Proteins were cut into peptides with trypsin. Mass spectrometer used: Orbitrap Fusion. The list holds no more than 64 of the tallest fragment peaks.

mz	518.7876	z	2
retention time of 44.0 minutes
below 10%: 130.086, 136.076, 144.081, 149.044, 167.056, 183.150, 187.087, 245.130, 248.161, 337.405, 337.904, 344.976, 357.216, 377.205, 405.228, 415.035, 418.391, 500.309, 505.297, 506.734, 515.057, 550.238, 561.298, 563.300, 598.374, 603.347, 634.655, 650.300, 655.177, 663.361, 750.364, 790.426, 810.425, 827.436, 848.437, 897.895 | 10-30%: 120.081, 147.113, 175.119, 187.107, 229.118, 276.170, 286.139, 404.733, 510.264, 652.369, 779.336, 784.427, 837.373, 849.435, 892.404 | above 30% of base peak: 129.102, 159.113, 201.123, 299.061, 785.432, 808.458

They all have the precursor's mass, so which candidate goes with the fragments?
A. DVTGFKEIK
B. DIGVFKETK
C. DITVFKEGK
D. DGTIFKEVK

B, that is, DIGVFKETK. Count the b and y ions that match: 1 for A, 9 for B, 4 for C and 1 for D.

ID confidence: 99%
Peak annotations:
- 120.081: F immonium
- 129.102: y1-H2O
- 130.086: y1-NH3
- 147.113: y1
- 201.123: a2
- 229.118: b2
- 248.161: y2
- 286.139: b3
- 377.205: y3
- 404.733: y7²⁺
- 505.297: y4
- 652.369: y5
- 808.458: y7